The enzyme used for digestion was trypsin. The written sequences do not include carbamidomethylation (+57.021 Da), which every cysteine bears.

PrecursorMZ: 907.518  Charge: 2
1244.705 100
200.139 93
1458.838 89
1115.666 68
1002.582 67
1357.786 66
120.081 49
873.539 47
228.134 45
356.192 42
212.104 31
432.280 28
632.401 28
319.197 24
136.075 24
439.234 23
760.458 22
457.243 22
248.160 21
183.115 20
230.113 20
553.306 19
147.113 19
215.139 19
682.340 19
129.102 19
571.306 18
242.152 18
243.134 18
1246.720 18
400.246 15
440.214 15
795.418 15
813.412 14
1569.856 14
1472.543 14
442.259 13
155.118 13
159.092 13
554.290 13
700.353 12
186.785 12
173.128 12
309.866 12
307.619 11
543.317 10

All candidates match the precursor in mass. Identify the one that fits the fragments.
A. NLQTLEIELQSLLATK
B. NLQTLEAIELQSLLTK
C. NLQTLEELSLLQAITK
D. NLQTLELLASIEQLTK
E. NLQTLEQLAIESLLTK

The answer is A.

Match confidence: 0.99
Labelled peaks: y(1)-18 at 129.102 | y(1) at 147.113 | a(2) at 200.139 | internal QT-18 at 212.104 | internal TL at 215.139 | b(2) at 228.134 | internal QT at 230.113 | internal LQ at 242.152 | internal LE at 243.134 | y(2) at 248.160 | y(3) at 319.197 | b(3) at 356.192 | y(4) at 432.280 | b(4)-18 at 439.234 | b(4)-17 at 440.214 | b(4) at 457.243 | y(6) at 632.401 | b(6)-17 at 682.340 | y(7) at 760.458 | b(7)-17 at 795.418 | y(8) at 873.539 | y(9) at 1002.582 | y(10) at 1115.666 | y(11) at 1244.705 | y(12) at 1357.786 | y(13) at 1458.838